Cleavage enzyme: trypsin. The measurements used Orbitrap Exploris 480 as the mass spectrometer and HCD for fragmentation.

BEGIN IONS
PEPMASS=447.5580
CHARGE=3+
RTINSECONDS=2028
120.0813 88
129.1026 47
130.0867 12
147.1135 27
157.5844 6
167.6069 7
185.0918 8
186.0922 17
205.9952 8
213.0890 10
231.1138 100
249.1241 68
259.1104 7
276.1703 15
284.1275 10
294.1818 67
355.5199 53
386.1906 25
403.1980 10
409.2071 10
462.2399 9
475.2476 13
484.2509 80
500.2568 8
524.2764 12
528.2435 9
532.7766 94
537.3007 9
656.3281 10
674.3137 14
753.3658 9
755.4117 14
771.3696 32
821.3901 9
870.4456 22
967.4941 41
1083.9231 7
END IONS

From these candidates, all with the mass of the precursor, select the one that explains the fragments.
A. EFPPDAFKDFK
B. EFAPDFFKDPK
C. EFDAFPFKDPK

A: EFPPDAFKDFK. Per candidate, the matched b and y ions number 9 for A, 2 for B and 2 for C.

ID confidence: confident, 99%
Peak identities: 147.11 = y1, 294.18 = y2, 409.21 = y3, 537.30 = y4, 755.41 = y6, 870.45 = y7, 967.49 = y8, 484.25 = y8++, 532.78 = y9++, 355.52 = y9+++, 129.10 = y1-H2O, 130.09 = y1-NH3, 276.17 = y2-H2O, 475.25 = y8-H2O++, 259.11 = b2-H2O, 249.12 = a2, 185.09 = internal-PD-CO, 213.09 = internal-PD, 284.13 = internal-PDA, 462.24 = internal-DAFK, 528.24 = internal-PPDAF, 674.31 = internal-PDAFKD, 120.08 = imm(F)